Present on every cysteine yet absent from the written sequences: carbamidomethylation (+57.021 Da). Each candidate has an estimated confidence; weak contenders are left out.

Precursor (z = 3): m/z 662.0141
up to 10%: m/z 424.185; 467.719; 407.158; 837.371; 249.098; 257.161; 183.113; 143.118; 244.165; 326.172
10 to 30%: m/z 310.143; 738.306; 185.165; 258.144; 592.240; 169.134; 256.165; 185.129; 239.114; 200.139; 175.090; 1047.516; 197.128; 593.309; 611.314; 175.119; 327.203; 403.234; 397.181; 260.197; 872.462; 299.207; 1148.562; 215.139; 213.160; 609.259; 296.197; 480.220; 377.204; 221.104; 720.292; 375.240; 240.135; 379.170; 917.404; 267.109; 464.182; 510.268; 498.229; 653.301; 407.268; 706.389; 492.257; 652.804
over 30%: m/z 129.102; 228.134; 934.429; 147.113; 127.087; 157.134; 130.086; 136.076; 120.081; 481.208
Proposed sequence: GGIVLTGTHTLPVEQGNM(+31.99)K
Certainty: 0.90
Modified residues: dioxidation on M18; Formula: C84H142N24O29S; Backbone bonds with an ion: 11 of 18
Fragment annotation: 129.102: y1-H2O, 130.086: y1-NH3, 147.113: y1, 200.139: a3, 228.134: b3, 299.207: a4, 310.143: y2, 326.172: internal-PVE, 327.203: b4, 397.181: internal-TGTH, 407.158: y3-NH3, 424.185: y3, 464.182: y4-NH3, 467.719: y8^2, 481.208: y4, 592.240: y5-NH3, 720.292: y6-H2O, 738.306: y6, 837.371: y7, 917.404: y8-NH3, 934.429: y8, 1047.516: y9, 1148.562: y10

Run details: Proteins were digested with trypsin. Which instrument? Q Exactive.